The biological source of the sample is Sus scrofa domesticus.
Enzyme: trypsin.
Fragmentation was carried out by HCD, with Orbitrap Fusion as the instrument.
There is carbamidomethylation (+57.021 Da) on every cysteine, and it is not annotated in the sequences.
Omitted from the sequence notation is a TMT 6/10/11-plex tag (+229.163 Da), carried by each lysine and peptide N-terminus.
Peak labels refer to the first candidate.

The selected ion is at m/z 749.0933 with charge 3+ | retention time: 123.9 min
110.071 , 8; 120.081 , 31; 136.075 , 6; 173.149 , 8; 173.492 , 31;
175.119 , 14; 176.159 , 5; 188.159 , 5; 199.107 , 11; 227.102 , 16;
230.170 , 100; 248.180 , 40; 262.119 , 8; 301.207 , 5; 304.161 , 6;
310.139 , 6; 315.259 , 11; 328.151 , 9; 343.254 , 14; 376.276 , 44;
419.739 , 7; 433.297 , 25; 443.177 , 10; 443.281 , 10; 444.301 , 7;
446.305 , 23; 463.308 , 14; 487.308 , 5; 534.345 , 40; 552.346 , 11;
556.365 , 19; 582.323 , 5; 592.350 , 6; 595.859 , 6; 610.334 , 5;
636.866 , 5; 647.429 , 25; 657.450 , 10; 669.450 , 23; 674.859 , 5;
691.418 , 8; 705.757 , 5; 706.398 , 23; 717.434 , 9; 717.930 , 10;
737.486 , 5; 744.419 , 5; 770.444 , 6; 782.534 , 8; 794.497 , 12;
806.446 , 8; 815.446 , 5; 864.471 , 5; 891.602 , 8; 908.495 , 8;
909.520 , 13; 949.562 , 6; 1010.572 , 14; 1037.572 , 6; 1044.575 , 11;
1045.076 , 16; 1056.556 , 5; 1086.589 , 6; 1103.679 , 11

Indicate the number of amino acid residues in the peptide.
It contains 14 residues.

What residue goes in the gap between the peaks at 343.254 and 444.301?
Delta = 101.047; match: threonine (T) (residue mass 101.048).

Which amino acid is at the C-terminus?
It is lysine (K).

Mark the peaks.
376.276 y1 +K, 891.602 y4 +TGK, 446.305 y4++, 1103.679 y6 +PN[Deamidated], 552.346 y6++, 595.859 y7++ +S, 770.444 y10++ +TTF, 343.254 b1 +L, 444.301 b2 +T, 706.398 b4 +FD, 908.495 b6 +TT, 315.259 a1, 120.081 imm F, 230.170 intact tag

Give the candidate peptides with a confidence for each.
LTFDTTFSPN[Deamidated]TGKK
Posterior probability: 98%
Alternatives: -

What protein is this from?
Non-selective voltage-gated ion channel VDAC2 (VDAC2, Q9MZ15), residues 108 to 121; it is shared, with other genes numbering 1.

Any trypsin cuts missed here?
Number missed: 1, directly after K13.